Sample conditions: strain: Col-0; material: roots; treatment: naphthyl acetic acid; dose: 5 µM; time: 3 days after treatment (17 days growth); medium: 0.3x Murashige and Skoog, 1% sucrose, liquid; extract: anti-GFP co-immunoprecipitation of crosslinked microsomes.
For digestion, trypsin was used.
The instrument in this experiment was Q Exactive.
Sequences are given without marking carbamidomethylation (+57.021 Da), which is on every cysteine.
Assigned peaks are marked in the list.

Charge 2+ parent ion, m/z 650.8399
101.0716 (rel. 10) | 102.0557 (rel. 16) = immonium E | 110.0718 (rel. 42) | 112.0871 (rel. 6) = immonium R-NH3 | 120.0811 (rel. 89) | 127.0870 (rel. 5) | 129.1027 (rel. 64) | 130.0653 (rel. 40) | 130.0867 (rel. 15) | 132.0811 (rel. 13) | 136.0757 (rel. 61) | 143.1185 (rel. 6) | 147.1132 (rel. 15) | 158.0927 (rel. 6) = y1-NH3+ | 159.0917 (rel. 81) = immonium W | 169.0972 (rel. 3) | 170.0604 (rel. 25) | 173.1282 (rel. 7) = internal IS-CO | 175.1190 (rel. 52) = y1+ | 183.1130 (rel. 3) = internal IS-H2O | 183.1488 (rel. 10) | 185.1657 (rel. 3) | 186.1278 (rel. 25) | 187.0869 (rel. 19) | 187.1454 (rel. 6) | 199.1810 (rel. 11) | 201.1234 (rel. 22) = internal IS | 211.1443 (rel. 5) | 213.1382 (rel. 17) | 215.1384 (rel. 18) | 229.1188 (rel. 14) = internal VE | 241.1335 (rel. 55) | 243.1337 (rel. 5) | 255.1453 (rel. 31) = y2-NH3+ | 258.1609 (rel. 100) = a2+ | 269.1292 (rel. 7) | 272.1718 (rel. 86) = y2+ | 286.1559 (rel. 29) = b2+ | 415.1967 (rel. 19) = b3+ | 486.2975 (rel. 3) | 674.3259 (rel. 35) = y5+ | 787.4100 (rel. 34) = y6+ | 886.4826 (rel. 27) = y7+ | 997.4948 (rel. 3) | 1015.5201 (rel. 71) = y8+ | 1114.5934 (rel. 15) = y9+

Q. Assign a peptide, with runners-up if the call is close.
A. {"WVEVISWEPR": "almost certain"}

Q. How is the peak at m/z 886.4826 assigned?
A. The ion at m/z 886.4826 is y7+, corresponding to the last 7 residues (VISWEPR), charge 1+.

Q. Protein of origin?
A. Prolyl 4-hydroxylase 5 (P4H5, Q24JN5), residues 79 to 88.

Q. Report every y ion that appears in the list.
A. y1, y2, y5, y6, y7, y8 and y9.